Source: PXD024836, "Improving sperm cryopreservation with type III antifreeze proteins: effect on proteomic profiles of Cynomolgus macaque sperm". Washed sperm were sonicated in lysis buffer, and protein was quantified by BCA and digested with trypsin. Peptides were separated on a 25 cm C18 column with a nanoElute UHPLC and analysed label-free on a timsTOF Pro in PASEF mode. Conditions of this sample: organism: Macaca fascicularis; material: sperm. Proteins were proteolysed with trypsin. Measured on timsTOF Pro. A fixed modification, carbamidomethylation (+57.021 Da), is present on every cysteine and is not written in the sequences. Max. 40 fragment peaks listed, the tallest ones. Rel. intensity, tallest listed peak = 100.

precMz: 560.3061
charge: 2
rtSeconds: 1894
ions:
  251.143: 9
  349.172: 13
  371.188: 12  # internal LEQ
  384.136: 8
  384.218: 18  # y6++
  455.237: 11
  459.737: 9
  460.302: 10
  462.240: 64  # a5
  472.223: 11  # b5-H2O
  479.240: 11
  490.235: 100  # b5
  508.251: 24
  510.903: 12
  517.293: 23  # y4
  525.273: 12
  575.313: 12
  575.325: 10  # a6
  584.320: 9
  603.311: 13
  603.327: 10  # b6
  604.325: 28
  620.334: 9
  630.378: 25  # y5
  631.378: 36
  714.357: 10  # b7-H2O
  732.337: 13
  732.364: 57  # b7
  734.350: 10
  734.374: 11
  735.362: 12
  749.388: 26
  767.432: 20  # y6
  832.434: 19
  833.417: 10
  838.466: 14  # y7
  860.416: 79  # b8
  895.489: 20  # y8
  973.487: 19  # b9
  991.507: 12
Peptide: Q[Ammonia-loss]LGAHLEQLK
Confidence in the match: 0.75
Other possibilities: none close